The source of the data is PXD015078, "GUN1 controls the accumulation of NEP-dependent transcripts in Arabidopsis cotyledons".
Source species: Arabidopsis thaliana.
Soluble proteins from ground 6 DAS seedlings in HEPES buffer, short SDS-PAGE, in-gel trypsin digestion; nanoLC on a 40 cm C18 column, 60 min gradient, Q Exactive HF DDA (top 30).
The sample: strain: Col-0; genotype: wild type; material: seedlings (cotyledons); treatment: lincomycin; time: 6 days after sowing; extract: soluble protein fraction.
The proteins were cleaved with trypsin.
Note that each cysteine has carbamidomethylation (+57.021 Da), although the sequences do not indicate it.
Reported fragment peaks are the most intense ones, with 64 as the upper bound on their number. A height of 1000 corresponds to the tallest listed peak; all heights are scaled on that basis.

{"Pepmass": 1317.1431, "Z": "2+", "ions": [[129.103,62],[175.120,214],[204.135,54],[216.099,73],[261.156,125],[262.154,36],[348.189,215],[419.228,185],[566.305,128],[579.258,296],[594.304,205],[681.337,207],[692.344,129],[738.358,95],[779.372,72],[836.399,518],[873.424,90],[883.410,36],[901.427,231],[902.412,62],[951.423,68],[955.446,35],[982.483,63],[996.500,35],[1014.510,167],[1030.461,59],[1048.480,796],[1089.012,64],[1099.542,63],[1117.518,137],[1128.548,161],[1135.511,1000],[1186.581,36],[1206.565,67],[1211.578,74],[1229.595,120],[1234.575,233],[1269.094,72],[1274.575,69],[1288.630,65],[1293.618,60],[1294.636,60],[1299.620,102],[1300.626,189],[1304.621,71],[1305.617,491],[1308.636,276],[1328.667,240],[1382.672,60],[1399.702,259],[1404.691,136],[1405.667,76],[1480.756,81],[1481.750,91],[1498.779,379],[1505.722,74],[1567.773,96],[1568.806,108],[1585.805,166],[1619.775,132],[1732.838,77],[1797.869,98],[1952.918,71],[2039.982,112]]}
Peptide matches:
1. NTLAGHSGYLNTVAVSPDGSLCASGGK [0.99]
Modified residues: only the fixed ones
Molecular formula: C110H177N33O40S
Calculated monoisotopic mass: 2632.2551 Da
Intensity explained: 85%
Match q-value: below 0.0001
Protein match: Small ribosomal subunit protein RACK1y (RACK1B, Q9C4Z6)
Position in protein: 187-213
Species: Arabidopsis thaliana
Precursor neutral mass: 2632.272 Da
Order not fixed by the main ion series: N1-T2, L3-A4, G26-K27
Explained peaks: 1135.51 is y12, 1048.48 is y11, 836.40 is y9, 1305.62 is y14, 1498.78 is b15, 579.26 is y6, 1308.64 is prec-17(2+), 1399.70 is b14, 1328.67 is b13, 1234.58 is y13, 901.43 is b9, 348.19 is y4, 681.34 is b7, 594.30 is b6, 419.23 is y5, 1014.51 is b10, 1585.81 is b16, 1128.55 is b11, 1117.52 is y23(2+), 1404.69 is y15, 1619.78 is y17, 692.34 is y7, 566.31 is a6, 261.16 is y3, 1229.60 is b12, 2039.98 is y21, 1797.87 is b18, 1567.77 is b16-18, 738.36 is b8, 1481.75 is b15-17, 873.42 is a9, 1480.76 is b15-18, 1732.84 is y18, 1505.72 is y16, 1211.58 is b12-18, 216.10 is b2, 779.37 is y8, 951.42 is y10, 1206.57 is b25-18(2+), 1089.01 is y22(2+), 129.10 is y1-18, 1382.67 is b14-17, 1030.46 is y11-18, 204.14 is y2, 883.41 is b9-18, 996.50 is b10-18